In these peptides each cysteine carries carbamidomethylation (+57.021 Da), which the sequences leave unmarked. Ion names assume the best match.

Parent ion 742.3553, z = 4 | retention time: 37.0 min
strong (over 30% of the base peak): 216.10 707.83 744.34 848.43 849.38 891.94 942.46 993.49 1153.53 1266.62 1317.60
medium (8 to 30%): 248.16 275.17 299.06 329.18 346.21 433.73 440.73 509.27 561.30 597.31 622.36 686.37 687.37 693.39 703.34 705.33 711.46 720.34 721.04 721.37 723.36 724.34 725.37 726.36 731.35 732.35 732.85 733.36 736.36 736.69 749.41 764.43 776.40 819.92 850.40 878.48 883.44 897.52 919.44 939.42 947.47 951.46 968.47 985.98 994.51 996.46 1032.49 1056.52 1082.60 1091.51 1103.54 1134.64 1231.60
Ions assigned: 248.16: y2; 720.34: b7; 749.41: y7; 776.40: y15 2+; 819.92: y16 2+; 848.43: y17 2+; 849.38: b8; 883.44: y18-NH3 2+; 891.94: y18 2+; 942.46: y19 2+; 985.98: y20 2+; 996.46: b9; 1134.64: y11
ID: TKSCSGVEFSTSGSSNTDTGKVTGTLETK 0.90
Source protein: Non-selective voltage-gated ion channel VDAC2 (VDAC2, P45880); Position in protein: 44-72; Organism: Homo sapiens; Neutral mass: 2965.392 Da; Residues the ladder does not order: T1-V7, S15-D18, T19-V22, T23-E27, T28-K29

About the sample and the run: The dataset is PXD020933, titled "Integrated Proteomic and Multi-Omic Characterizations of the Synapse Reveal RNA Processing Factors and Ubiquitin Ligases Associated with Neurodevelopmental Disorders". The study's record names Homo sapiens and Mus musculus. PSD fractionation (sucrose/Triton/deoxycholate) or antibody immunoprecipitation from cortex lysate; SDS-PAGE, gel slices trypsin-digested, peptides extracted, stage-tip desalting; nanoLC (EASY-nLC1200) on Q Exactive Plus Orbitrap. The sample: strain: hiPSC-derived induced neurons; material: induced neurons; time: 3 weeks; extract: postsynaptic density fraction. Cleavage enzyme: trypsin. Fragmentation method: HCD.